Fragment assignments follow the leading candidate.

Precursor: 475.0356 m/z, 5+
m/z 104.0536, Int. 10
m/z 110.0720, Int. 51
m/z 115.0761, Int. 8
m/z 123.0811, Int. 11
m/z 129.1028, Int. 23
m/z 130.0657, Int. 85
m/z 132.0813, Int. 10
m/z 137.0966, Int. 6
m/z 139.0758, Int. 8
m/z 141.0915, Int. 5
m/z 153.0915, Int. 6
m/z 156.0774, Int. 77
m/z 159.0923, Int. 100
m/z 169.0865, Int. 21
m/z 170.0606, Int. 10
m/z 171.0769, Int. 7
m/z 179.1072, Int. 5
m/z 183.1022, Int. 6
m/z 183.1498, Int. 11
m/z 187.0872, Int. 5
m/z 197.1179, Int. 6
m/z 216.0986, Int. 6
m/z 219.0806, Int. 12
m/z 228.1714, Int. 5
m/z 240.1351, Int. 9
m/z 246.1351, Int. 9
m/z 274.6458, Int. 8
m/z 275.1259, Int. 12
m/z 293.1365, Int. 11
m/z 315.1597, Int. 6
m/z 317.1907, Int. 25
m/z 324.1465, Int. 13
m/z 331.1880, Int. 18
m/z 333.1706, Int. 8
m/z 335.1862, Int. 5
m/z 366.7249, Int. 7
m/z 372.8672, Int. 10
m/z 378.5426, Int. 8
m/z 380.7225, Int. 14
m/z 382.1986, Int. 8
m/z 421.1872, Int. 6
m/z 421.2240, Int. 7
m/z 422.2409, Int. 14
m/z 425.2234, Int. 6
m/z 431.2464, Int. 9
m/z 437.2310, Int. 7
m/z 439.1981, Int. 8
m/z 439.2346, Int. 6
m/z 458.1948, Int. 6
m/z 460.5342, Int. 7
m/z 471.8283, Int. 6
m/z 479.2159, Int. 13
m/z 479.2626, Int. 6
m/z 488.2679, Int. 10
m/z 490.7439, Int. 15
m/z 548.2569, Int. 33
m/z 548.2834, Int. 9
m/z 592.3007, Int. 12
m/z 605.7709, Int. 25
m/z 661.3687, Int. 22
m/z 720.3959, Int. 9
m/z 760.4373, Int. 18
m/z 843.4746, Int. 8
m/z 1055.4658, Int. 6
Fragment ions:
Imm-M 104.0536
Imm-H 110.0720
y1 156.0774
Imm-W 159.0923
a2 183.1498
internal TN 216.0986
y2-H2O 275.1259
y2 293.1365
internal WH 324.1465
b7++ 380.7225
b8-H2O++ 422.2409
y6++ 425.2234
b8++ 431.2464
internal IWH 437.2310
y3 479.2159
b9-H2O++ 479.2626
b9++ 488.2679
y7++ 490.7439
y8++ 548.2569
y4 592.3007
y9++ 605.7709
y5 720.3959
b7 760.4373
b8-H2O 843.4746
Top candidate: PIEHGIITNWDDMEKIWHH 99%
PTMs: none | Formula: C108H155N29O30S | Calculated mass: 2370.1215 Da | Error: +8.5 ppm | Bond coverage: 12 of 18 | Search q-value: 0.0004 | Precursor neutral mass: 2370.142 Da | Order not shown by the fragments: P1-I7

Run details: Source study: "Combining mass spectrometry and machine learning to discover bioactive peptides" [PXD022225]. The sample derives from Mus musculus. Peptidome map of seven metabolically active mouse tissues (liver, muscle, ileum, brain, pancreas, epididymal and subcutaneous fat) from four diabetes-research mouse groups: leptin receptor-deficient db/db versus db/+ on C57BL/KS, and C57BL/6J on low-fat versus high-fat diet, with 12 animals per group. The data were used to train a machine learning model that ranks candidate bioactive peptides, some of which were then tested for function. The sample: material: brain; strain: C57BL/KS; genotype: Lepr db/+; health: lean control; time: age 15 weeks. Protease digestion: not performed. Precursors were fragmented using HCD.